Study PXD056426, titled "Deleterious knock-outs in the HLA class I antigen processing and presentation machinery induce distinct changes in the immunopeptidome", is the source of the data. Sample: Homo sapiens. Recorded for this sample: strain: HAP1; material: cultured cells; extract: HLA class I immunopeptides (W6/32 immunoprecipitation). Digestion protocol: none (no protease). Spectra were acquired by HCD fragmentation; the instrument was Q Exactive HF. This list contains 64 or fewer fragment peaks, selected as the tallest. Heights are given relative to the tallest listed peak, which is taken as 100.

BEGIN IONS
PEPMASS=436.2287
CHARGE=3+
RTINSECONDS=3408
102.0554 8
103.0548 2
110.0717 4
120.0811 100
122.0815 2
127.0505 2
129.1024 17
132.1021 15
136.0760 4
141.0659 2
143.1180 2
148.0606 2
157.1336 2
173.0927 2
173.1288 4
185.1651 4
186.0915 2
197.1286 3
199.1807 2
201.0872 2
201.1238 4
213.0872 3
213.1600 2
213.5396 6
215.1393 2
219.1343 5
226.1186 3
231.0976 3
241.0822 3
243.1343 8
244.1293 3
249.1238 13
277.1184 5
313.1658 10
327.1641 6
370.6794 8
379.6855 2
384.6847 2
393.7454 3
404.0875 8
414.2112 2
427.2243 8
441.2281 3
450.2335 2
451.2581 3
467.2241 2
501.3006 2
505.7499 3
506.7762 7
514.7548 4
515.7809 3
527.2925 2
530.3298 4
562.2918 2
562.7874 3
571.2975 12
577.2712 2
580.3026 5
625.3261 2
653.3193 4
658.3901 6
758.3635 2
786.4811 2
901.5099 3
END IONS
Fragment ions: 120.08 F immonium; 132.10 y1; 249.12 a2; 571.30 y9-H2O^2+; 243.13 y2-H2O; 102.06 E immonium; 506.78 y8-H2O^2+; 658.39 y5; 580.30 y9^2+; 277.12 b2; 530.33 y4; 451.26 y7^2+; 393.75 y6^2+; 515.78 y8^2+; 244.13 int. DK; 901.51 y7; 467.22 b7^2+; 527.29 int. QRIE; 786.48 y6
Assignment: FEEDKQRIEL
Posterior probability: 99%
PTMs: none
Chemical formula: C57H91N15O20
Share of listed intensity explained: 56%
Bonds covered: 8 of 9
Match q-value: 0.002
Precursor neutral mass: 1305.664 Da